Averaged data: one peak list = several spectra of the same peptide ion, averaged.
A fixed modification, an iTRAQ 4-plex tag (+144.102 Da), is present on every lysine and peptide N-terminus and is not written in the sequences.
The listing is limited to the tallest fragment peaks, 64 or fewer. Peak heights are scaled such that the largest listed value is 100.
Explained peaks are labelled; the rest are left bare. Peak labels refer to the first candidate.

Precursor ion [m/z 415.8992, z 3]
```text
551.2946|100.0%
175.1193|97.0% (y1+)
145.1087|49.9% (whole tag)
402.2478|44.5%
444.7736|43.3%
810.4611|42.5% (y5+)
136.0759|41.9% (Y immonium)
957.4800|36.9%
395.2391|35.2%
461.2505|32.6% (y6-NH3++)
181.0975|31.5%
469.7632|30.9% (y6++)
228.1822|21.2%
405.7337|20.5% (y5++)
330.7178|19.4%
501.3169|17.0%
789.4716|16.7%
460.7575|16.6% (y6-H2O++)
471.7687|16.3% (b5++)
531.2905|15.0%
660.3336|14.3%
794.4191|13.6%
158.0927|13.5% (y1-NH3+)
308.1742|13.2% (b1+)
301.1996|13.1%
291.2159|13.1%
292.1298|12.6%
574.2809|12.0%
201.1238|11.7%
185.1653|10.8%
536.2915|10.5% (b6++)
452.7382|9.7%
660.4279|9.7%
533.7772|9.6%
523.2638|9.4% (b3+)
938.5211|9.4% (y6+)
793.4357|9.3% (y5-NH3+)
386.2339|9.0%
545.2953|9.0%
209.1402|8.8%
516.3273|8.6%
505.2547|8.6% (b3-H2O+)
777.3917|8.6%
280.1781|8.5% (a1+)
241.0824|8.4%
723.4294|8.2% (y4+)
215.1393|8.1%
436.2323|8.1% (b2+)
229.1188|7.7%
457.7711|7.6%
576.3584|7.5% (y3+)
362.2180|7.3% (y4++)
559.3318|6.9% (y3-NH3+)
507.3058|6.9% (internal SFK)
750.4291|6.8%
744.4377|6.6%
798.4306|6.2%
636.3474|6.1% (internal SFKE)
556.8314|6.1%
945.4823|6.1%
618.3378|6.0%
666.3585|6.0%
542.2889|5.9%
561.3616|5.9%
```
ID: YQSFKER
Probability: 0.99
Molecular formula: C51[13C]6H88N14[15N]2O15
Theoretical neutral mass: 1244.6757 Da
Share of listed intensity explained: 43%
Residues the ladder does not order: none

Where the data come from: This one is from Plasmodium falciparum. Note that fragmentation was by HCD.